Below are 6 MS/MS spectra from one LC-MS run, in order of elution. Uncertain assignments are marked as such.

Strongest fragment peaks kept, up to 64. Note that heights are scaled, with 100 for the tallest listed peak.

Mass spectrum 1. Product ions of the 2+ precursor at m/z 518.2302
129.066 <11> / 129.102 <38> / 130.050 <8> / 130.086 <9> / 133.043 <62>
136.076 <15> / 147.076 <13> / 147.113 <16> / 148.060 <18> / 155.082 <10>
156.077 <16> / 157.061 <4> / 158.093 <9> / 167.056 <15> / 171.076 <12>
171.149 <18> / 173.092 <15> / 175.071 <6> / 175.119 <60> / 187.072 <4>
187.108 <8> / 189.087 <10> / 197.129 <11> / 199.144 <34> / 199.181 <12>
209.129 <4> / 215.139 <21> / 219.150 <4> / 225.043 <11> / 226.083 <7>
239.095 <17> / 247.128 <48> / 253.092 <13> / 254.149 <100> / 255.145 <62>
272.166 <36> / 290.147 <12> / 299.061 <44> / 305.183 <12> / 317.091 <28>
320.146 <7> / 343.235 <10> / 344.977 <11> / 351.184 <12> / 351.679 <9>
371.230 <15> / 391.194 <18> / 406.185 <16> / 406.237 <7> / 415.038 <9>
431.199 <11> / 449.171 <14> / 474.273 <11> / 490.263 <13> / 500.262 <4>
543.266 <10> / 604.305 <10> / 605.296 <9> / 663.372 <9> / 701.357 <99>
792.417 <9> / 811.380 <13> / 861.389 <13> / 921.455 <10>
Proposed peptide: SSC[Carbamidomethyl]PNVSER
ID confidence: 99%
Chemical formula: C39H66N14O17S
Calculated monoisotopic mass: 1034.4451 Da
From protein: Beta-crystallin A3 (CRYBA1, P05813)
Species: Homo sapiens
Ion assignments: 133.043 [imm. C(cam)], 147.076 [a2], 157.061 [b2-H2O], 158.093 [y1-NH3], 175.071 [b2], 175.119 [y1], 317.091 [b3-H2O], 351.184 [y6++], 391.194 [y3], 431.199 [y7++], 490.263 [y4], 604.305 [y5], 701.357 [y6], 861.389 [y7]

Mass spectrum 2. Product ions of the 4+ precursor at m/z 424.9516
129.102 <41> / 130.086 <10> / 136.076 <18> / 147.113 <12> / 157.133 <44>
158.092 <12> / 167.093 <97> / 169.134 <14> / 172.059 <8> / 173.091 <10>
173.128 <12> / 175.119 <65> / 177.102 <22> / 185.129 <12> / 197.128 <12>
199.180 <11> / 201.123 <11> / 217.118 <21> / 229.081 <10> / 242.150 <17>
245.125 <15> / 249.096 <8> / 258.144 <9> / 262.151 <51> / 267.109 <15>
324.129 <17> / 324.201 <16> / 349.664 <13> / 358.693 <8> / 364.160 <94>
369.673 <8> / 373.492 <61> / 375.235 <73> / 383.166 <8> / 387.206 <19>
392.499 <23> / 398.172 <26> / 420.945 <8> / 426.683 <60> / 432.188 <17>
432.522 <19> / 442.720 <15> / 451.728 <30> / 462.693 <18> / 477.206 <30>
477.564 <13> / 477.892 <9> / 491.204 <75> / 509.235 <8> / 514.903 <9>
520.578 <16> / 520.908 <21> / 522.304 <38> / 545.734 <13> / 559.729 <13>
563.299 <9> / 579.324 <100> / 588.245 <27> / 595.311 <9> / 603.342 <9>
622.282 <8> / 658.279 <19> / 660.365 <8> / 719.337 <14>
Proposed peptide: HEERQDEH[Carbamidomethyl]GFISR
ID confidence: 65%
Close rivals: HEERQDE[Carbamidomethyl]HGFISR (confidence 5%)
These differ only in where the modification sits.
Ion assignments (best match): 158.092 [y1-NH3], 173.128 [int IS-CO], 175.119 [y1], 201.123 [int IS], 245.125 [y2-NH3], 249.096 [b2-H2O], 262.151 [y2], 267.109 [b2], 324.129 [int EH[Carbamidomethyl]], 373.492 [b8+++], 375.235 [y3], 387.206 [y6++], 392.499 [b9+++], 398.172 [b6++], 442.720 [y7-H2O++], 451.728 [y7++], 462.693 [b7++], 477.564 [y11+++], 520.578 [y12+++], 520.908 [y12+++ isotope], 522.304 [y4], 559.729 [b8++], 579.324 [y5], 588.245 [b9++]

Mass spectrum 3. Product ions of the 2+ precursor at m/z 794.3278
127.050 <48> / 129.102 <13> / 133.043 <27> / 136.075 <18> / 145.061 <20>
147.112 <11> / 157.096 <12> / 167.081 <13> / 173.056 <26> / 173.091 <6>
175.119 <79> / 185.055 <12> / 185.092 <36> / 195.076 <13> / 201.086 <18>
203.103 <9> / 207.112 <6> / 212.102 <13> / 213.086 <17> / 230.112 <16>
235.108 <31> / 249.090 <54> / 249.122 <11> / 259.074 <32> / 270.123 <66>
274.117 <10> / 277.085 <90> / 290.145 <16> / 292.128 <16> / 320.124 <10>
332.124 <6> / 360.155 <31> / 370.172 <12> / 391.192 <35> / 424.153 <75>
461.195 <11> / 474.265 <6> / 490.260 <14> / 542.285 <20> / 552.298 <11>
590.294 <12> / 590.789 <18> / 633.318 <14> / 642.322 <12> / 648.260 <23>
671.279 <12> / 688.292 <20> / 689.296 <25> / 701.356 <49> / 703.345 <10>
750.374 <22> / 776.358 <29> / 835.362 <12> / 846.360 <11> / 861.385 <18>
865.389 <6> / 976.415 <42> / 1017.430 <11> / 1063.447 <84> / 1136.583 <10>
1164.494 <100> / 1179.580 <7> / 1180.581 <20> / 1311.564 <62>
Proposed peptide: M[Oxidation]EFTSS[Formyl]C[Carbamidomethyl]PNVSER
ID confidence: 90%
Chemical formula: C63H98N18O26S2
Calculated monoisotopic mass: 1586.6341 Da
From protein: Beta-crystallin A3 (CRYBA1, P05813)
Species: Homo sapiens
Ion assignments: 133.043 [imm. C(cam)], 175.119 [y1], 212.102 [int PN], 213.086 [b2-CH4SO], 249.090 [a2], 249.122 [int FT], 259.074 [b2-H2O], 277.085 [b2], 360.155 [b3-CH4SO], 391.192 [y3], 424.153 [b3], 490.260 [y4], 701.356 [y6], 861.385 [y7], 976.415 [y8], 1063.447 [y9], 1164.494 [y10], 1311.564 [y11]

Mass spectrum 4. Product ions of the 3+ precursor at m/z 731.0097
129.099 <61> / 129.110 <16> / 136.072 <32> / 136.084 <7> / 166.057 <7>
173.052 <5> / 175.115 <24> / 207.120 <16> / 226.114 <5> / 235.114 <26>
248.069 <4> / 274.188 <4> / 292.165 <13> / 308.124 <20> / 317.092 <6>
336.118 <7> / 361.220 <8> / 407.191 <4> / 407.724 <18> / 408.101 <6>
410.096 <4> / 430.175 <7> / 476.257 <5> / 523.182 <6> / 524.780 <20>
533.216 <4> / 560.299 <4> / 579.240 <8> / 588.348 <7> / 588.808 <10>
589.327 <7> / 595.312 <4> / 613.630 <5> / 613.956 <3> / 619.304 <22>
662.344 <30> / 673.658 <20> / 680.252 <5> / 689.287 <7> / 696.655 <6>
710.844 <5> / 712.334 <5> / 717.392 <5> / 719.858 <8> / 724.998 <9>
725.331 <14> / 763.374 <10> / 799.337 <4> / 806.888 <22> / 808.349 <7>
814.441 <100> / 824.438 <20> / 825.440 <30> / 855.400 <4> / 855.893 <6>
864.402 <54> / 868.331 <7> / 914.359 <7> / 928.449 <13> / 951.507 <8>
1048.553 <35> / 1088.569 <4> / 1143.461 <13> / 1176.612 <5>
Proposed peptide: GDYKDSSDFGAPHPQ[Deamidated]VQSVR
ID confidence: 50%
Close rivals: GDYKDSSDFGAPHPQVQ[Deamidated]SVR (confidence 45%)
These differ only in where the modification sits.
From protein: Beta-crystallin B2 (CRYBB2, P43320)
Species: Homo sapiens
Ion assignments (best match): 274.188 [y2], 292.165 [int YK], 308.124 [a3], 336.118 [b3], 361.220 [y3], 407.191 [int DYK], 407.724 [y7++], 476.257 [y8++], 524.780 [y9++], 560.299 [y10++], 579.240 [b5], 588.348 [y5], 588.808 [y11++], 619.304 [y17+++], 662.344 [y12++], 673.658 [y18+++], 689.287 [b13++], 717.392 [y6], 719.858 [y13++], 724.998 [precursor-H2O+++], 725.331 [precursor-NH3+++], 763.374 [y14++], 806.888 [y15++], 814.441 [y7], 855.400 [y16-H2O++], 855.893 [y16-NH3++], 864.402 [y16++], 868.331 [b8], 928.449 [y17++], 951.507 [y8], 1048.553 [y9], 1143.461 [b11], 1176.612 [y11]

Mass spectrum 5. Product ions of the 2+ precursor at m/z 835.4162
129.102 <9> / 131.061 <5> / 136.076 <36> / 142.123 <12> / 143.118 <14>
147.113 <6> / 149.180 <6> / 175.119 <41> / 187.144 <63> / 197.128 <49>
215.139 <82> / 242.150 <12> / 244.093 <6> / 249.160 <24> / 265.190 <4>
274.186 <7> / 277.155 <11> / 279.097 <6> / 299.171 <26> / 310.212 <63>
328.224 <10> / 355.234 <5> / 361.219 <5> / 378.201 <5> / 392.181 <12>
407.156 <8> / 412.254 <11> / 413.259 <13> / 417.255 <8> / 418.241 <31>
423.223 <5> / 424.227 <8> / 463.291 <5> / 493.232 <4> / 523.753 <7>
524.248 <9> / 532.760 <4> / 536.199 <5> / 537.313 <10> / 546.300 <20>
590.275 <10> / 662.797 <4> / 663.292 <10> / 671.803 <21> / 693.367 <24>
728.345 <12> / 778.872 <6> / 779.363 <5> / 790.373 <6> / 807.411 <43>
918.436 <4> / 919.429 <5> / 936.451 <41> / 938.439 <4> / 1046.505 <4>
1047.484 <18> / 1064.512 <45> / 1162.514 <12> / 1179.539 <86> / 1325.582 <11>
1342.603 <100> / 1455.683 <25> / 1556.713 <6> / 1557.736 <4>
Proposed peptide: ITIYDQENFQGK[Carboxymethyl]R
ID confidence: 75%
Ion assignments: 136.076 [imm. Y], 175.119 [y1], 187.144 [a2], 197.128 [b2-H2O], 215.139 [b2], 244.093 [int DQ], 249.160 [int IY-CO], 277.155 [int IY], 279.097 [int YD], 310.212 [b3-H2O], 328.224 [b3], 361.219 [y2], 378.201 [int TIY], 392.181 [int IYD], 407.156 [int YDQ], 418.241 [y3], 493.232 [int TIYD], 523.753 [y8-H2O++], 524.248 [y8-NH3++], 532.760 [y8++], 536.199 [int YDQE], 546.300 [y4], 590.275 [y9++], 662.797 [y10-H2O++], 663.292 [y10-NH3++], 671.803 [y10++], 693.367 [y5], 728.345 [y11++], 778.872 [y12++], 807.411 [y6], 918.436 [y7-H2O], 919.429 [y7-NH3], 936.451 [y7], 1046.505 [y8-H2O], 1047.484 [y8-NH3], 1064.512 [y8], 1162.514 [y9-NH3], 1179.539 [y9], 1325.582 [y10-NH3], 1342.603 [y10], 1455.683 [y11]

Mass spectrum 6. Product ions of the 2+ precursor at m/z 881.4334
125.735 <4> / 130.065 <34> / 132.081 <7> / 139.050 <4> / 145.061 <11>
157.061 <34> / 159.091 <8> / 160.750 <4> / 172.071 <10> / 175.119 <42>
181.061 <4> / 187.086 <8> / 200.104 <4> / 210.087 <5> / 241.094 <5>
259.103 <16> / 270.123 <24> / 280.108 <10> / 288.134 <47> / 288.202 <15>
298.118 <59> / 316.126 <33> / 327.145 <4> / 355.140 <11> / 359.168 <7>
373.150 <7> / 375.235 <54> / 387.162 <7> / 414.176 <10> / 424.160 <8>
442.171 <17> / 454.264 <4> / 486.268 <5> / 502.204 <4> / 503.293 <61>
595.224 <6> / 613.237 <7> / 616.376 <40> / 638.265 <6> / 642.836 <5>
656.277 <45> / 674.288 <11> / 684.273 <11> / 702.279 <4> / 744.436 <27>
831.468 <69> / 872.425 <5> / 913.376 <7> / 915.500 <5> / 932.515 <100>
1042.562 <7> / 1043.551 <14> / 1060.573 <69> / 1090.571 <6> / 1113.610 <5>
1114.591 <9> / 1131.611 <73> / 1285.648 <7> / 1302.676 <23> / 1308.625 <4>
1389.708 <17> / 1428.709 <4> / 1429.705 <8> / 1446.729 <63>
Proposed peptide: GGSGGGGGLTVGDWLDSIR selected as M+1
ID confidence: 45%
Ion assignments: 159.091 [imm. W], 172.071 [int GGG], 175.119 [y1], 241.094 [b4-H2O], 259.103 [b4], 288.202 [y2], 298.118 [b5-H2O], 316.126 [b5], 373.150 [b6], 375.235 [y3], 872.425 [precursor-NH3++], 1428.709 [y14-NH3], 1429.705 [y14-NH3 isotope]

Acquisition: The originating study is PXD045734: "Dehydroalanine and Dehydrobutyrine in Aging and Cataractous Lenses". Species sampled: Homo sapiens. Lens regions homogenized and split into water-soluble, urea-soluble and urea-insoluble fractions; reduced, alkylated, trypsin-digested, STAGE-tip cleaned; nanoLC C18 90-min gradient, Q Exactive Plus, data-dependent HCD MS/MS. Recorded for this sample: material: lens fiber cells; extract: urea-insoluble fraction; lens region: outer nucleus. Proteolysis was carried out with trypsin. Fragmentation type: HCD.